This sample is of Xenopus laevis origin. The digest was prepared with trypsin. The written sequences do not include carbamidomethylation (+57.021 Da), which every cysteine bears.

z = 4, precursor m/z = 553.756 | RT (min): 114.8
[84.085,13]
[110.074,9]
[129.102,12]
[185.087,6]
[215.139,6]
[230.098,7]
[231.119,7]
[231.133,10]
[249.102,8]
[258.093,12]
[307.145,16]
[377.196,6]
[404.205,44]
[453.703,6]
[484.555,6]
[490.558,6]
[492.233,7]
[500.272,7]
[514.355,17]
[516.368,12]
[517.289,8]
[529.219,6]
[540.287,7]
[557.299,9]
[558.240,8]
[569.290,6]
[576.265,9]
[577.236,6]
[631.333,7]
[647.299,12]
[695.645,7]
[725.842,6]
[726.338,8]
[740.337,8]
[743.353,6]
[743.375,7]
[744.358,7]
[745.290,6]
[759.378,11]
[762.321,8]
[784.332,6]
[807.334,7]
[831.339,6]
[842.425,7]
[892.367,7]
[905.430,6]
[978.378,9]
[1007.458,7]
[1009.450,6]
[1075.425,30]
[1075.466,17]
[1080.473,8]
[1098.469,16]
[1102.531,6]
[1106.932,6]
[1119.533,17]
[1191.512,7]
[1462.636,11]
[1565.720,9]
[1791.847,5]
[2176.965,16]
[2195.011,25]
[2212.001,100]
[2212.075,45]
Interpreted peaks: 110.074 is Imm-H, 129.102 is y1-H2O, 307.145 is y2, 404.205 is y3, 490.558 is y12^3, 492.233 is b9-NH3^2, 500.272 is b4, 529.219 is y9-H2O^2, 540.287 is b5-NH3, 557.299 is b5, 569.290 is b10^2, 647.299 is y5, 725.842 is b13^2, 726.338 is b7-NH3, 743.353 is b7, 745.290 is y6-NH3, 762.321 is y6, 784.332 is y13-NH3^2, 978.378 is y8, 1075.425 is y9, 1119.533 is b10-H2O, 1565.720 is b14, 1791.847 is b16-NH3, 2212.001 is p
Interpretation: KLEEGADEKHPSEDNEPCK
Reliability: secure, 99%
Modifications: only the fixed ones
Chemical formula: C90H142N26O37S
Calculated monoisotopic mass: 2210.9750 Da
Intensity explained: 47%
Bonds covered: 9 of 18
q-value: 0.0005
Order taken from the database: K1-E4, A6-D7, E8-H10, S12-E13, N15-E16, C18-K19